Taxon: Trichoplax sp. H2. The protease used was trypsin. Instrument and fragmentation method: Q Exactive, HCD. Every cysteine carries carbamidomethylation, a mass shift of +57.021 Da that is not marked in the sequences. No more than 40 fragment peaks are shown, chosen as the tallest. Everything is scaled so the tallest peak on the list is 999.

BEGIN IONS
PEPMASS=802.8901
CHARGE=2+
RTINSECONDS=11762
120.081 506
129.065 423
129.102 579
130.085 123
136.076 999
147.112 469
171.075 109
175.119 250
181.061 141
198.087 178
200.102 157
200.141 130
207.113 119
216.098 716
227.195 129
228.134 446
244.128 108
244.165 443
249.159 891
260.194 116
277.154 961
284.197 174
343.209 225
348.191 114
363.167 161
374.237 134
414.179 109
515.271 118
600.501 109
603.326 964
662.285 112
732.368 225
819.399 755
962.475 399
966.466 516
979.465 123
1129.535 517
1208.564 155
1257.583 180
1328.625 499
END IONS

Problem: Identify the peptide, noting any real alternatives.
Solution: IYAQYFSEPYPAR [near certain, 99%]

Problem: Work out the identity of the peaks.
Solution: 120.081 = imm F; 136.076 = imm Y; 175.119 = y1; 200.102 = internal AQ; 249.159 = a2; 277.154 = b2; 343.209 = y3; 348.191 = b3; 363.167 = internal YAQ; 603.326 = y5; 732.368 = y6; 819.399 = y7; 966.466 = y8; 1129.535 = y9; 1257.583 = y10; 1328.625 = y11

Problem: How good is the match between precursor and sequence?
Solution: Error in ppm: -0.9 (calculated m/z 802.8908).

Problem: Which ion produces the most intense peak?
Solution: m/z 136.076 = imm Y; the immonium ion of tyrosine.

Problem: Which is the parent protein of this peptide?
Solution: 2-iminobutanoate/2-iminopropanoate deaminase (TRIADDRAFT_64080, B3S2N3, Trichoplax adhaerens), residues 94 to 106.